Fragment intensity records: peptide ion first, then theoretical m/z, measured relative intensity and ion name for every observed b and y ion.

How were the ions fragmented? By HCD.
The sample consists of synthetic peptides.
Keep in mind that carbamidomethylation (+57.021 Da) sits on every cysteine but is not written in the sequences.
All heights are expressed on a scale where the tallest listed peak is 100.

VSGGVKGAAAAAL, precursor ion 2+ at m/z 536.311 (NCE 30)
pic 132.102 intensité 61 "y1"
pic 187.108 intensité 21 "b2"
pic 203.139 intensité 93 "y2"
pic 274.176 intensité 6 "y3"
pic 301.151 intensité 9 "b4"
pic 345.213 intensité 1 "y4"
pic 364.208 intensité 6 "b9++"
pic 399.727 intensité 52 "b10++"
pic 400.219 intensité 30 "b5"
pic 435.246 intensité 50 "b11++"
pic 470.764 intensité 7 "b12++"
pic 528.314 intensité 5 "b6"
pic 585.336 intensité 2 "b7"
pic 656.373 intensité 8 "b8"
pic 672.404 intensité 4 "y8"
pic 727.410 intensité 23 "b9"
pic 798.447 intensité 83 "b10"
pic 869.484 intensité 100 "b11"
pic 885.515 intensité 9 "y11"
pic 940.521 intensité 38 "b12"
pic 972.547 intensité 7 "y12"

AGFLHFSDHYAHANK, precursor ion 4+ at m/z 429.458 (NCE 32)
pic 129.066 intensité 52 "b2"
pic 147.113 intensité 70 "y1"
pic 235.130 intensité 11 "y4++"
pic 261.156 intensité 76 "y2"
pic 263.642 intensité 2 "b5++"
pic 270.648 intensité 5 "y5++"
pic 276.134 intensité 14 "b3"
pic 332.193 intensité 70 "y3"
pic 352.180 intensité 16 "y6++"
pic 420.709 intensité 54 "y7++"
pic 438.206 intensité 7 "b8++"
pic 442.871 intensité 100 "y11+++"
pic 469.252 intensité 62 "y4"
pic 478.223 intensité 8 "y8++"
pic 480.565 intensité 36 "y12+++"
pic 506.735 intensité 3 "b9++"
pic 521.739 intensité 38 "y9++"
pic 526.277 intensité 5 "b5"
pic 529.588 intensité 19 "y13+++"
pic 540.289 intensité 85 "y5"
pic 548.595 intensité 57 "y14+++"
pic 588.267 intensité 17 "b10++"
pic 595.273 intensité 97 "y10++"
pic 663.802 intensité 94 "y11++"
pic 692.315 intensité 11 "b12++"
pic 703.352 intensité 61 "y6"
pic 720.344 intensité 26 "y12++"
pic 822.389 intensité 2 "y14++"
pic 840.411 intensité 11 "y7"
pic 875.405 intensité 5 "b8"
pic 955.438 intensité 3 "y8"
pic 1042.470 intensité 22 "y9"
pic 1175.527 intensité 15 "b10"
pic 1189.538 intensité 17 "y10"

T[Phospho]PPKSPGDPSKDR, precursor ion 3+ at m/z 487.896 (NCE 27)
pic 175.119 intensité 4 "y1"
pic 290.146 intensité 1 "y2"
pic 301.666 intensité 100 "y5++"
pic 359.180 intensité 2 "y6++"
pic 418.241 intensité 3 "y3"
pic 436.217 intensité 6 "y8++"
pic 479.733 intensité 6 "y9++"
pic 505.273 intensité 8 "y4"
pic 543.781 intensité 9 "y10++"
pic 592.307 intensité 44 "y11++"
pic 602.326 intensité 17 "y5"
pic 640.833 intensité 11 "y12++"
pic 717.353 intensité 2 "y6"
pic 860.355 intensité 2 "b8"
pic 871.427 intensité 4 "y8"
pic 958.459 intensité 3 "y9"

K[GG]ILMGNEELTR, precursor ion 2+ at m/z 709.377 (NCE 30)
pic 175.119 intensité 4 "y1"
pic 276.167 intensité 3 "y2"
pic 356.229 intensité 18 "b2"
pic 389.251 intensité 4 "y3"
pic 469.313 intensité 18 "b3"
pic 518.293 intensité 5 "y4"
pic 600.354 intensité 6 "b4"
pic 647.336 intensité 3 "y5"
pic 657.375 intensité 1 "b5"
pic 761.379 intensité 5 "y6"
pic 818.400 intensité 43 "y7"
pic 949.441 intensité 55 "y8"
pic 1062.525 intensité 100 "y9"
pic 1175.609 intensité 12 "y10"

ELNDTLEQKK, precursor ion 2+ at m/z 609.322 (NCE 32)
pic 147.113 intensité 18 "y1"
pic 243.134 intensité 21 "b2"
pic 275.208 intensité 2 "y2"
pic 373.724 intensité 2 "y6++"
pic 403.266 intensité 2 "y3"
pic 431.237 intensité 4 "y7++"
pic 488.259 intensité 6 "y8++"
pic 532.309 intensité 4 "y4"
pic 536.269 intensité 11 "b9++"
pic 544.801 intensité 3 "y9++"
pic 645.393 intensité 5 "y5"
pic 746.441 intensité 4 "y6"
pic 861.468 intensité 21 "y7"
pic 975.511 intensité 100 "y8"
pic 1071.532 intensité 2 "b9"
pic 1088.595 intensité 3 "y9"

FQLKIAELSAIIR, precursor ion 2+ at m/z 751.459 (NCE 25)
pic 276.134 intensité 67 "b2"
pic 389.218 intensité 33 "b3"
pic 613.895 intensité 67 "y11++"
pic 630.397 intensité 67 "b5"
pic 872.520 intensité 100 "y8"
pic 985.604 intensité 100 "y9"
pic 1113.699 intensité 33 "y10"

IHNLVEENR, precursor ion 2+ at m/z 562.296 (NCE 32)
pic 175.119 intensité 4 "y1"
pic 251.150 intensité 50 "b2"
pic 289.162 intensité 11 "y2"
pic 365.193 intensité 15 "b3"
pic 418.204 intensité 6 "y3"
pic 478.277 intensité 3 "b4"
pic 505.754 intensité 59 "y8++"
pic 547.247 intensité 11 "y4"
pic 577.346 intensité 2 "b5"
pic 646.315 intensité 20 "y5"
pic 759.400 intensité 26 "y6"
pic 873.442 intensité 100 "y7"
pic 1010.501 intensité 2 "y8"

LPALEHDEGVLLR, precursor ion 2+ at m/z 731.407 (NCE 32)
pic 175.119 intensité 15 "y1"
pic 211.144 intensité 19 "b2"
pic 282.181 intensité 45 "b3"
pic 288.203 intensité 4 "y2"
pic 395.265 intensité 7 "b4"
pic 401.287 intensité 7 "y3"
pic 469.756 intensité 26 "y8++"
pic 500.355 intensité 2 "y4"
pic 524.308 intensité 8 "b5"
pic 531.267 intensité 1 "b10++"
pic 534.278 intensité 6 "y9++"
pic 557.377 intensité 15 "y5"
pic 590.820 intensité 21 "y10++"
pic 626.338 intensité 19 "y11++"
pic 661.367 intensité 4 "b6"
pic 674.865 intensité 100 "y12++"
pic 686.420 intensité 28 "y6"
pic 776.394 intensité 4 "b7"
pic 801.446 intensité 28 "y7"
pic 905.436 intensité 1 "b8"
pic 938.505 intensité 45 "y8"
pic 962.458 intensité 1 "b9"
pic 1061.526 intensité 4 "b10"
pic 1067.548 intensité 31 "y9"
pic 1174.610 intensité 2 "b11"
pic 1180.632 intensité 13 "y10"
pic 1251.669 intensité 19 "y11"
pic 1348.722 intensité 4 "y12"

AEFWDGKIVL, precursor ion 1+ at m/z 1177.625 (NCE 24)
pic 201.087 intensité 1 "b2"
pic 348.155 intensité 5 "b3"
pic 472.349 intensité 3 "y4"
pic 529.371 intensité 14 "y5"
pic 534.235 intensité 4 "b4"
pic 644.398 intensité 7 "y6"
pic 649.262 intensité 10 "b5"
pic 706.283 intensité 6 "b6"
pic 830.477 intensité 3 "y7"
pic 834.378 intensité 31 "b7"
pic 947.462 intensité 100 "b8"
pic 977.545 intensité 8 "y8"
pic 1046.531 intensité 91 "b9"

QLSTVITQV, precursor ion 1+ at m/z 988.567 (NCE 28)
pic 242.150 intensité 37 "b2"
pic 246.145 intensité 19 "y2"
pic 329.182 intensité 21 "b3"
pic 347.193 intensité 34 "y3"
pic 430.230 intensité 26 "b4"
pic 460.277 intensité 19 "y4"
pic 529.298 intensité 100 "b5"
pic 559.345 intensité 9 "y5"
pic 642.382 intensité 47 "b6"
pic 660.393 intensité 5 "y6"
pic 743.430 intensité 17 "b7"
pic 747.425 intensité 2 "y7"
pic 871.488 intensité 14 "b8"

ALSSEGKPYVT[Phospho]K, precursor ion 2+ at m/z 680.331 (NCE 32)
pic 147.113 intensité 22 "y1"
pic 185.128 intensité 100 "b2"
pic 272.160 intensité 25 "b3"
pic 328.127 intensité 7 "y2"
pic 488.235 intensité 11 "b5"
pic 544.755 intensité 7 "y9++"
pic 588.271 intensité 9 "y10++"
pic 673.352 intensité 10 "b7"
pic 687.311 intensité 36 "y5"
pic 872.428 intensité 12 "y7"
pic 933.468 intensité 18 "b9"
pic 1032.536 intensité 37 "b10"
pic 1088.502 intensité 12 "y9"
pic 1175.534 intensité 27 "y10"

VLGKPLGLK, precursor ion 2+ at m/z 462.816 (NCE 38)
pic 147.113 intensité 15 "y1"
pic 213.160 intensité 8 "b2"
pic 260.197 intensité 4 "y2"
pic 264.181 intensité 1 "y5++"
pic 270.181 intensité 2 "b3"
pic 317.218 intensité 22 "y3"
pic 328.229 intensité 2 "y6++"
pic 356.739 intensité 3 "y7++"
pic 413.281 intensité 9 "y8++"
pic 430.302 intensité 9 "y4"
pic 527.355 intensité 100 "y5"
pic 655.450 intensité 6 "y6"
pic 665.434 intensité 1 "b7"
pic 712.472 intensité 45 "y7"
pic 825.556 intensité 12 "y8"